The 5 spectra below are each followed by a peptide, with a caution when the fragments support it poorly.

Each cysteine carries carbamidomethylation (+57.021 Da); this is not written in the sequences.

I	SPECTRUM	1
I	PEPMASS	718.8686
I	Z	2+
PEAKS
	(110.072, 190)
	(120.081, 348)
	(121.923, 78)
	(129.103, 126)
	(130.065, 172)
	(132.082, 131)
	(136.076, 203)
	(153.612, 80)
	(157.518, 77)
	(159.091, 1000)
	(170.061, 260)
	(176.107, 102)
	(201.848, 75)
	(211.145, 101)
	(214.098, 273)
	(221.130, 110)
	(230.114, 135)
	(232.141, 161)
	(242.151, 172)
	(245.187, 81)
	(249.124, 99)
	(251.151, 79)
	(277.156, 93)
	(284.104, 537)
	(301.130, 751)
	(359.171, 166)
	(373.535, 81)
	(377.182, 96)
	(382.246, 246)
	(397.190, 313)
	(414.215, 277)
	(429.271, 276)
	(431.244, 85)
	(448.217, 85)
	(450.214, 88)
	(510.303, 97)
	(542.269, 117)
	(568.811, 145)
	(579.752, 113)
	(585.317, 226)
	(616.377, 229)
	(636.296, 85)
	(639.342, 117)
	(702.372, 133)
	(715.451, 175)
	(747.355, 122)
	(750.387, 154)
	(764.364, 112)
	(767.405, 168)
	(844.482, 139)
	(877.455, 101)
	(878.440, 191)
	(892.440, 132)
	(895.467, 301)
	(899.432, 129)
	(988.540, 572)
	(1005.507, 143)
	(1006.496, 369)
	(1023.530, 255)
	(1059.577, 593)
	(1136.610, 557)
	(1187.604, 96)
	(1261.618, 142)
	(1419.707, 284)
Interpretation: unknown
Measured neutral mass: 1435.723 Da

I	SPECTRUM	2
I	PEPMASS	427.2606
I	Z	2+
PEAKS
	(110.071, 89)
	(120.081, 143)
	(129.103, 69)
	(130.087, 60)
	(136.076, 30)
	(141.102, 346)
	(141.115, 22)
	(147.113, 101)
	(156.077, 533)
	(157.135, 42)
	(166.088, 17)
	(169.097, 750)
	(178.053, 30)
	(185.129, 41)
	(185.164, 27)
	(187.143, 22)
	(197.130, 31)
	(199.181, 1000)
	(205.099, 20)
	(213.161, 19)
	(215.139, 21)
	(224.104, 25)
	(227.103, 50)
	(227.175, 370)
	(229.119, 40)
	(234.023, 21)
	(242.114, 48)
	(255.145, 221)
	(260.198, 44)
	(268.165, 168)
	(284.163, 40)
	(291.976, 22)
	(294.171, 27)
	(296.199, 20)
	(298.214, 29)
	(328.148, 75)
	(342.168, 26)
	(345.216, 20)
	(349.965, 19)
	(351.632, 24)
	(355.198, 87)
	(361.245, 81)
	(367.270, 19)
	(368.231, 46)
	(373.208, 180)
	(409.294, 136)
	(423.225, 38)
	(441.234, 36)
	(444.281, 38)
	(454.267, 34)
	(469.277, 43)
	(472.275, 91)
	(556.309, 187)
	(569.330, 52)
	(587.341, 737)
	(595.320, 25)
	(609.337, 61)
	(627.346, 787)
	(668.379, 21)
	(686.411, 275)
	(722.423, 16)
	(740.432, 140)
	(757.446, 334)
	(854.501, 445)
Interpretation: unidentified
Measured neutral mass: 852.507 Da

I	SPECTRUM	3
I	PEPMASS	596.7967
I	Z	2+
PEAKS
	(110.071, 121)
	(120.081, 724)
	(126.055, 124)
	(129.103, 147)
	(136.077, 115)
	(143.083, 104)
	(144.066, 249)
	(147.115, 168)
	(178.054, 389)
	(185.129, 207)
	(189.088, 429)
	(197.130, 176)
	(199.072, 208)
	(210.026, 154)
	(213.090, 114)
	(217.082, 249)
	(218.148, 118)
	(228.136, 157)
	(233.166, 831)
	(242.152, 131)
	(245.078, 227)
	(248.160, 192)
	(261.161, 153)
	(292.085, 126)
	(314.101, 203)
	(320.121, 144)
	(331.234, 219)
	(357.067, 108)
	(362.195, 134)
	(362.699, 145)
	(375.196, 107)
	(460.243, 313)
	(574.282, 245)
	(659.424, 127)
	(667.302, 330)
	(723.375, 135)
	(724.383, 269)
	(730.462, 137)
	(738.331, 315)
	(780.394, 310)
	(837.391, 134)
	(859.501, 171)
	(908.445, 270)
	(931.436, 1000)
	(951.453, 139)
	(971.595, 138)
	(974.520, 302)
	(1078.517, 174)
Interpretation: AAVNVVDFDDK
Reliability: 0.75
Measured neutral mass: 1191.579 Da
Fragment ions:
m/z 147.115: y1
m/z 738.331: y6
m/z 837.391: y7
m/z 951.453: y8
m/z 143.083: b2
m/z 242.152: b3
m/z 931.436: b9
m/z 129.103: y1-H2O
m/z 120.081: immonium F

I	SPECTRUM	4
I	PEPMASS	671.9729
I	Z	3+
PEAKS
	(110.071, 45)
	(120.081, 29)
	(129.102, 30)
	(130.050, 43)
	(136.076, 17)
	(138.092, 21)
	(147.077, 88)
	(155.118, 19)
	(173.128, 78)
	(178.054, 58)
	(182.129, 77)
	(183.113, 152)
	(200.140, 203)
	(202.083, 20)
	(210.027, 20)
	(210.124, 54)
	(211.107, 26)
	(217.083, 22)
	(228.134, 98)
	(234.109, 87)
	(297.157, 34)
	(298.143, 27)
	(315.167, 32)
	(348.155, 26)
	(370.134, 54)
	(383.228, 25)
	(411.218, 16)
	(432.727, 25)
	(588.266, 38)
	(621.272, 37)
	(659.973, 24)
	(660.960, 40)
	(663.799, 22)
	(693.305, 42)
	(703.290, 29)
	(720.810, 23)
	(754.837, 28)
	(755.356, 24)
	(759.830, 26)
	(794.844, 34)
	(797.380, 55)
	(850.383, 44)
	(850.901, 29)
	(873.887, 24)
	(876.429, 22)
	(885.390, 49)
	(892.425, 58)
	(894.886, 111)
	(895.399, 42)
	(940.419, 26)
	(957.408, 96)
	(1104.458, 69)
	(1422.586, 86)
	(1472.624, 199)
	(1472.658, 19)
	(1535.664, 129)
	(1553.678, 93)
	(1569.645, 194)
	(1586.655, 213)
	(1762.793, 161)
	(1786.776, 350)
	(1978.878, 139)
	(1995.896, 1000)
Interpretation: not identified
Measured neutral mass: 2012.897 Da

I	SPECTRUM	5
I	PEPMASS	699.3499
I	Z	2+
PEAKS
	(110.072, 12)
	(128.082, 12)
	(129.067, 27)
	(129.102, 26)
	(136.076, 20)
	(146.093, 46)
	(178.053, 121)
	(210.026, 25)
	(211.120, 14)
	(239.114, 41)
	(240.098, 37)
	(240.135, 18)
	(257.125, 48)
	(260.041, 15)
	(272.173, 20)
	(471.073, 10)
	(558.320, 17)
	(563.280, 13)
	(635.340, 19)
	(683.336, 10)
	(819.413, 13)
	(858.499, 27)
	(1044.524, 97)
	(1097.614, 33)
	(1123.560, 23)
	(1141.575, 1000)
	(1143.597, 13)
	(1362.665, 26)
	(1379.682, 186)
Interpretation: none found
Measured neutral mass: 1396.685 Da

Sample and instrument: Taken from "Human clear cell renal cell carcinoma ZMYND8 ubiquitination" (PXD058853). Sample: Homo sapiens. The peptides result from digestion with trypsin. Data acquired on LTQ Orbitrap Elite. The software merged each recognised isotope cluster into one peak at charge 1.